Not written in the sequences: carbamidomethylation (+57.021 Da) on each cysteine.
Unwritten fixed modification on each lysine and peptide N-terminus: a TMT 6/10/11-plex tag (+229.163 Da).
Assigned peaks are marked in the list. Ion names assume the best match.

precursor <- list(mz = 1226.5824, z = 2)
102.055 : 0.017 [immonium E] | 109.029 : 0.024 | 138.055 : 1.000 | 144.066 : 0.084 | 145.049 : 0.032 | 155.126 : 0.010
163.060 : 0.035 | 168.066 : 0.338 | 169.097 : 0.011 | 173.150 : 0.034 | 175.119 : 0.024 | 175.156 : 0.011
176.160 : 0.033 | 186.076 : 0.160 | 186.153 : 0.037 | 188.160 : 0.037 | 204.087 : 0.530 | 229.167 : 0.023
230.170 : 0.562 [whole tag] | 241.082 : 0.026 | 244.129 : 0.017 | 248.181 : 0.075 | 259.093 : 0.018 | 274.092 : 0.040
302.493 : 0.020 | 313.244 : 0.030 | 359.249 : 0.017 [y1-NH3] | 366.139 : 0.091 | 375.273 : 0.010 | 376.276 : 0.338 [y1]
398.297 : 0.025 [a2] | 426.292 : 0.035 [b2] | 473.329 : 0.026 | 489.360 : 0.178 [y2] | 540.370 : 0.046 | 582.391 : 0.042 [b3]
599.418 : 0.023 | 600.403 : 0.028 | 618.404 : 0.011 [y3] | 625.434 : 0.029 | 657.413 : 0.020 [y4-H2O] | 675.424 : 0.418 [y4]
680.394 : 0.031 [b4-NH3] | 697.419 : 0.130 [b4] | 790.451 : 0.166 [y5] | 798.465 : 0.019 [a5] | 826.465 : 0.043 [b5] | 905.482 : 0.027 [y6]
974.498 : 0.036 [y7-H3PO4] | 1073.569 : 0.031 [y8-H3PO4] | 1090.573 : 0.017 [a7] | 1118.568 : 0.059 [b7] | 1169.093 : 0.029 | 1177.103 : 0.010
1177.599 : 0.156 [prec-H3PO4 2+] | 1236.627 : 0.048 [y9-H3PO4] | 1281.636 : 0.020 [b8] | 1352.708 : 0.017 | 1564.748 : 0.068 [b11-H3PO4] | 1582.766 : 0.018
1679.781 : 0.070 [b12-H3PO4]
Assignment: PVRDEYEYVS(ph)DDGELK (firm, 99%)
From protein: Lysine-specific demethylase PHF2 (PHF2, O75151)
Species: Homo sapiens
Residues whose order the peaks leave open: P1-V2, Y6-E7, V9-S10

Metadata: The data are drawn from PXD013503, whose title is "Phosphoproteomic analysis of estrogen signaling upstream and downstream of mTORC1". The sample was obtained from Homo sapiens. Recorded for this sample: strain: MCF-7; material: cells; mixed conditions: estrogen; estrogen plus rapamycin. MS instrument: Q Exactive.